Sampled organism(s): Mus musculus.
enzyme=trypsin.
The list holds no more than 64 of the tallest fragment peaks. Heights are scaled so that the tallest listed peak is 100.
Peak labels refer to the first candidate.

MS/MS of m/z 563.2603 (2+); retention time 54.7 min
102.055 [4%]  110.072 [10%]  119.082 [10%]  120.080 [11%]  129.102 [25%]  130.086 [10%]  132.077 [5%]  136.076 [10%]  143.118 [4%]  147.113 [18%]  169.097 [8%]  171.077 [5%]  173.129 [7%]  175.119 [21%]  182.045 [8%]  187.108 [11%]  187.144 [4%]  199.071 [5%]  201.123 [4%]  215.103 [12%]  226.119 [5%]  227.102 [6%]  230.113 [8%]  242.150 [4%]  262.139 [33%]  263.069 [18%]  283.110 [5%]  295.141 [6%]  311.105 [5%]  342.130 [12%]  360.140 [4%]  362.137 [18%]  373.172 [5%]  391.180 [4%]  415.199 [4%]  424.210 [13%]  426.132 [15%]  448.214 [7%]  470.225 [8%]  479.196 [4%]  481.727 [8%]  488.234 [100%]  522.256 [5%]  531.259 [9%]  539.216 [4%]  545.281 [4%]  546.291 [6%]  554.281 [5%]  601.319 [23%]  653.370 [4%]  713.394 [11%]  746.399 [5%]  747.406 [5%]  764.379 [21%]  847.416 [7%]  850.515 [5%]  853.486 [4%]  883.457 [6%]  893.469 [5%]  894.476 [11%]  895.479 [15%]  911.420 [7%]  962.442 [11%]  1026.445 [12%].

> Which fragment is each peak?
{"Imm-E": 102.055, "y(1)-H2O": 129.102, "y(1)-NH3": 130.086, "Imm-Y": 136.076, "y(1)": 147.113, "a(2)": 187.108, "b(2)": 215.103, "internal PE": 227.102, "y(2)": 262.139, "internal DM(ox)": 263.069, "internal M(ox)Y-CO": 283.110, "internal M(ox)Y": 311.105, "internal PED": 342.130, "b(3)": 362.137, "y(3)-H2O": 373.172, "y(3)": 391.180, "internal DM(ox)Y": 426.132, "y(4)-H2O": 470.225, "y(4)": 488.234, "parent-CH4SO 2+": 531.259, "internal DM(ox)YL": 539.216, "y(5)": 601.319, "y(6)": 764.379, "y(7)-CH4SO": 847.416, "y(7)": 911.420, "y(8)-CH4SO": 962.442, "y(8)": 1026.445}

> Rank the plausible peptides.
VDM(ox)YLPEDK
Assignment confidence: high, 99%
Competing matches: -

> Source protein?
Sucrase-isomaltase, intestinal (Sis, F8VQM5), residues 768 to 776.

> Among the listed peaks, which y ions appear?
y1, y2, y3, y4, y5, y6, y7 and y8.

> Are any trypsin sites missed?
Missed cleavages: none.

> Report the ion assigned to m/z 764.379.
The ion y(6) gives the peak at m/z 764.379; it corresponds to the last 6 residues (YLPEDK), charge 1+.